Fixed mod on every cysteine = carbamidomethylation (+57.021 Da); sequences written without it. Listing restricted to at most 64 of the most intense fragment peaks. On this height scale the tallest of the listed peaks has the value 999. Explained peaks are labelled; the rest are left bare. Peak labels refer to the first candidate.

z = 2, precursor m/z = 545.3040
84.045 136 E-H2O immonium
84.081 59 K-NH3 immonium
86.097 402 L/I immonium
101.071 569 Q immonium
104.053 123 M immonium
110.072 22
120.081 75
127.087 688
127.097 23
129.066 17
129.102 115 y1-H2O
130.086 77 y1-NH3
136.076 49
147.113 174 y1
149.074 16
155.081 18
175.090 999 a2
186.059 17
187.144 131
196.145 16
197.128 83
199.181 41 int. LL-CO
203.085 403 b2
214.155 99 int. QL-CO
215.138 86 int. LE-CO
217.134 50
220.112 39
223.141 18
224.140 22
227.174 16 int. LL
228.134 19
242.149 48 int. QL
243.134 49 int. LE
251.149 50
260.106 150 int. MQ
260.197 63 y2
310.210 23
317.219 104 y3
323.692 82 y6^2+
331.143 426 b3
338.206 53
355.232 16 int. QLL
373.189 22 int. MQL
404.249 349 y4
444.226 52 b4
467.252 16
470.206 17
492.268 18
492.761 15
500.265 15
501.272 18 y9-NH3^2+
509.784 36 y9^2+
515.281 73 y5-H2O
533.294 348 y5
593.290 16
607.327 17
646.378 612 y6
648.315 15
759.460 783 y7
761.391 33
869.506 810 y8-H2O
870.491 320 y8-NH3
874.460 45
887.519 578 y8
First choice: AMQLLESGLK, secure
PTMs: none; Molecular formula: C47H84N12O15S; Calculated monoisotopic mass: 1088.5900 Da; Share of listed intensity explained: 83%; Cleavages seen: 9 of 9; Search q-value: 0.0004; Order taken from the database: none

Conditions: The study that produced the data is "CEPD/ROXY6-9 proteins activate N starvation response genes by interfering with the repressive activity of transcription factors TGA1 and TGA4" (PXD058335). The sample comes from Arabidopsis thaliana. The sample: strain: Col-0; material: root; treatment: biotin 150 µM, 1 h; extract: streptavidin pull-down of biotinylated proteins. Cleaved with trypsin. Instrument | Q Exactive HF. Peaks come from MaxQuant's processed lists, in which most multiply charged fragments are given as 1+.